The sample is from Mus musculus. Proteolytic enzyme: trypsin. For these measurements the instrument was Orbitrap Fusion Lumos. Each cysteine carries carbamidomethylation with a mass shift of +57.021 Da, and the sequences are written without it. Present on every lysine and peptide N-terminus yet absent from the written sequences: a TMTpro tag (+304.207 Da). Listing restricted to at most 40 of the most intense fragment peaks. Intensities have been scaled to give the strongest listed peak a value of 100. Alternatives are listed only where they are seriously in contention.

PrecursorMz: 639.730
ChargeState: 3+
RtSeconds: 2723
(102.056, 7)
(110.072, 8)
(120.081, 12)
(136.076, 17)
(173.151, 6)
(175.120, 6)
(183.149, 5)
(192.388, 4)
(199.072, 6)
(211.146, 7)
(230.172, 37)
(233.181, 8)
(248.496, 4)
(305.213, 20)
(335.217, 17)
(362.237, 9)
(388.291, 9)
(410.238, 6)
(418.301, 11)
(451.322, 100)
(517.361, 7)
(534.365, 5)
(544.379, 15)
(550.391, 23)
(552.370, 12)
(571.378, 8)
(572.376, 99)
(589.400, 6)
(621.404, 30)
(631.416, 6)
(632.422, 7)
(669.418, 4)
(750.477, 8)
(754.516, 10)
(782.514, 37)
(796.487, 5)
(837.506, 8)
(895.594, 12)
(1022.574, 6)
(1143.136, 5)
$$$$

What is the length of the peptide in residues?
The peptide has 13 residues.

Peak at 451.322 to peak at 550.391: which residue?
Gap of 99.069 observed, consistent with residue mass 99.068 for valine (V).

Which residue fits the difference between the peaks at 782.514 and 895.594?
The gap equals 113.080 and corresponds to leucine or isoleucine (L/I), which has a residue mass of 113.084.

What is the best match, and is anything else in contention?
GPLPLLGQSEAVK (0.99)

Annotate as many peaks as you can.
451.322 y_1; 550.391 y_2; 750.477 y_4; 837.506 y_5; 1022.574 y_7; 362.237 b_1; 572.376 b_3; 669.418 b_4; 782.514 b_5; 895.594 b_6; 544.379 a_3; 754.516 a_5; 183.149 internal PL-CO; 211.146 internal PL; 534.365 internal PLPLL; 102.056 imm(E); 305.213 intact tag